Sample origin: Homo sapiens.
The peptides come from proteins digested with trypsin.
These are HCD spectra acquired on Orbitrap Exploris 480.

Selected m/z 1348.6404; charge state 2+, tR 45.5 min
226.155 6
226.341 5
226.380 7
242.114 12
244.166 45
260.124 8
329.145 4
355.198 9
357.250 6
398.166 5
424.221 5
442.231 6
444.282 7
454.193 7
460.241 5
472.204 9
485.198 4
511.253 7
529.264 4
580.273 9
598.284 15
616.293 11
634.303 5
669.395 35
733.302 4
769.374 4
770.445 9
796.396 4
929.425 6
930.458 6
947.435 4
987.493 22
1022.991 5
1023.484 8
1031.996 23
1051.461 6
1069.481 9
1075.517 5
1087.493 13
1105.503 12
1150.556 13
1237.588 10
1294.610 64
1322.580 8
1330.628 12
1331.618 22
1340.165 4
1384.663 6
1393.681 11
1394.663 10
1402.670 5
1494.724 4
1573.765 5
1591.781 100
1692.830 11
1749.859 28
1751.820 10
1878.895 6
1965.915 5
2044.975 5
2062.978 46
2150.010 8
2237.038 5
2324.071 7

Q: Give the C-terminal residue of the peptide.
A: Lysine, K.

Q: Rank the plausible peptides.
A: TASISSSPSEGTPTVGSYGC(cam)TPQSLPK
Assignment confidence: 99%

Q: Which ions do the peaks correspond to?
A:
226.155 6 y2-H2O
226.341 5 ?
226.380 7 ?
242.114 12 b3-H2O
244.166 45 y2
260.124 8 b3
329.145 4 ?
355.198 9 b4-H2O
357.250 6 y3
398.166 5 ?
424.221 5 ?
442.231 6 b5-H2O
444.282 7 y4
454.193 7 ?
460.241 5 b5
472.204 9 internal PSEGT
485.198 4 ?
511.253 7 ?
529.264 4 b6-H2O
580.273 9 ?
598.284 15 ?
616.293 11 b7-H2O
634.303 5 b7
669.395 35 y6
733.302 4 ?
769.374 4 ?
770.445 9 y7
796.396 4 y15 2+
929.425 6 b10-H2O
930.458 6 ?
947.435 4 b10
987.493 22 y9
1022.991 5 y20-H2O 2+
1023.484 8 y20-NH3 2+
1031.996 23 y20 2+
1051.461 6 ?
1069.481 9 ?
1075.517 5 y21 2+
1087.493 13 b12-H2O
1105.503 12 b12
1150.556 13 y10
1237.588 10 y11
1294.610 64 y12
1322.580 8 ?
1330.628 12 ?
1331.618 22 ?
1340.165 4 ?
1384.663 6 b15-H2O
1393.681 11 y13
1394.663 10 ?
1402.670 5 b15
1494.724 4 y14
1573.765 5 y15-H2O
1591.781 100 y15
1692.830 11 y16
1749.859 28 y17
1751.820 10 ?
1878.895 6 y18
1965.915 5 y19
2044.975 5 y20-H2O
2062.978 46 y20
2150.010 8 y21
2237.038 5 y22
2324.071 7 y23